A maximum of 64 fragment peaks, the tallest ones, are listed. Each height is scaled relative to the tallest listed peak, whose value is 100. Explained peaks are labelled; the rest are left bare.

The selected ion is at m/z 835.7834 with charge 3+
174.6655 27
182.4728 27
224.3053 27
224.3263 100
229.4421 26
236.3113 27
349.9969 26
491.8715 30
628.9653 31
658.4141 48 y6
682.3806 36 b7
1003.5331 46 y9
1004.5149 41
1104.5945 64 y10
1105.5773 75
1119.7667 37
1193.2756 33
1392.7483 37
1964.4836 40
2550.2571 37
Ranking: {"IGDSPIVLFTASSITDTEVAELVK": "possible, 60%"}
Observed mass: 2504.328 Da

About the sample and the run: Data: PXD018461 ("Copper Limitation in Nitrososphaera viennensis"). Sample species: Nitrososphaera viennensis EN76. Conditions of this sample: strain: EN76; material: cells; treatment: copper limitation (TETA chelator); time: 13 days; extract: TRIzol protein extract. Protein digestion was performed with trypsin. Data were collected on Q Exactive Plus. Where isotope peaks gave a fragment's charge, it was converted to its singly charged m/z.